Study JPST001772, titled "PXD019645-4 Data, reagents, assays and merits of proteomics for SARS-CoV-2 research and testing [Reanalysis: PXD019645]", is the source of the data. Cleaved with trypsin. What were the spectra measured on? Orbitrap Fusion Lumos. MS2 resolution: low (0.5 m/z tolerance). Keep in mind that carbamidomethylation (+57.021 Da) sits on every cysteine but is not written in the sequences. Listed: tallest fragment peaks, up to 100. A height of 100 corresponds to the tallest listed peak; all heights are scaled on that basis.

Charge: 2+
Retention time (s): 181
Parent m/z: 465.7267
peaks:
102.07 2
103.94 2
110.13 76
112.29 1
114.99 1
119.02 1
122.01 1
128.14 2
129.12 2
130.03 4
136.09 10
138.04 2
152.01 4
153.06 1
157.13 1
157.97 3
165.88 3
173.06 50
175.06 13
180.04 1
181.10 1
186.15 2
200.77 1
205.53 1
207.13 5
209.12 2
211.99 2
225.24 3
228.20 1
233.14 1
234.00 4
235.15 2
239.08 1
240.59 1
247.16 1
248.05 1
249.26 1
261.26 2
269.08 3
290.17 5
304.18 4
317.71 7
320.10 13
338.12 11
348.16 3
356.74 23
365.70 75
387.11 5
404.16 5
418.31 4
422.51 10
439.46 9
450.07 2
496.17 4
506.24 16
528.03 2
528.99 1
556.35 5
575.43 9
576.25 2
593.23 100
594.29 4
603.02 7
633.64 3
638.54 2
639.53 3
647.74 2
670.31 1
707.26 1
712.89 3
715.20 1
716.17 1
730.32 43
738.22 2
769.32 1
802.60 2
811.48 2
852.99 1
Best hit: SIHSAMER - near certain
Mods: none
Bonds covered: 7 of 7
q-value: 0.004
Neutral mass: 929.439 Da
Marked peaks:
* 175.06 = y1 +R
* 304.18 = y2 +E
* 506.24 = y4 +AM
* 593.23 = y5 +S
* 730.32 = y6 +H
* 365.70 = y6++
* 422.51 = y7++ +I
* 338.12 = b3 +SIH
* 496.17 = b5 +SA
* 157.97 = y1-NH3
* 356.74 = y6-H2O++
* 320.10 = b3-H2O
* 738.22 = b7-H2O
* 173.06 = a2
* 110.13 = Imm-H
* 594.29 = y5 M+1